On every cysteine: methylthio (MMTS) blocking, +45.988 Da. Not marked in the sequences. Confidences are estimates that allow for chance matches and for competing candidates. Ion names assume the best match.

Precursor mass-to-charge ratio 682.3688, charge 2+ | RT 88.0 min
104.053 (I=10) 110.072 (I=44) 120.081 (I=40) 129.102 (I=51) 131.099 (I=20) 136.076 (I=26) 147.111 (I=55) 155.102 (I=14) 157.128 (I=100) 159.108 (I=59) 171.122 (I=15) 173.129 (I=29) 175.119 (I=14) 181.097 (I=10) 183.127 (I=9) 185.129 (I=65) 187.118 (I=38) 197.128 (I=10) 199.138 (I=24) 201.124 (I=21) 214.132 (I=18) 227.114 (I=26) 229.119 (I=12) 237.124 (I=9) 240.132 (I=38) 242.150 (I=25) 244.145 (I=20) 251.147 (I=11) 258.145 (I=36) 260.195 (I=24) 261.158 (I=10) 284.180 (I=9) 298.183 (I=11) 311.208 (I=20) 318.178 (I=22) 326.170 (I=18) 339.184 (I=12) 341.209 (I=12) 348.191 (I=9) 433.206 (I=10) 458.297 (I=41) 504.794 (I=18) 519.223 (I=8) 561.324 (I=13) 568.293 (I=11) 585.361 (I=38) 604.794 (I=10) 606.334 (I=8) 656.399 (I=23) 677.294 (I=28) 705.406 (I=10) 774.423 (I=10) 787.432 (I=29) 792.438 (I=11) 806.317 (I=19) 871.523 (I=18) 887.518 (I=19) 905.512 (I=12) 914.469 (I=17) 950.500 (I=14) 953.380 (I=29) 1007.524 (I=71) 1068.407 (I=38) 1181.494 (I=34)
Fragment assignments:
104.05  immonium M
129.10  a2
136.08  immonium Y
147.11  y1
240.13  b3-H2O
258.15  b3
260.20  y2
326.17  int PEV
585.36  y5
656.40  y6
787.43  y7
950.50  y8
1007.52  y9
Interpretation: VGTVGYMAPEVLK (very high, 99%)
Calculated mass: 1362.7217 Da
Intensity explained: 28%
Cleavages seen: 8 of 12
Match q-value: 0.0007
Residues whose order the peaks leave open: V1-T3, P9-V11
Probably co-isolated: ALLDFEDEDGNK, 2+, precursor 683.31. Ions: b2 185.13, y3 318.18, y4 433.21, y7 806.32, y8 953.38, y9 1068.41, y10 1181.49

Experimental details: Sample organism: Gallus gallus. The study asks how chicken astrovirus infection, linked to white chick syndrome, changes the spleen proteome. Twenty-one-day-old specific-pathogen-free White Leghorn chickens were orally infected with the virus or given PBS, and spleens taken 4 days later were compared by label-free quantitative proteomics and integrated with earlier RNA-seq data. The protease here was trypsin. Note that the instrument was Q Exactive.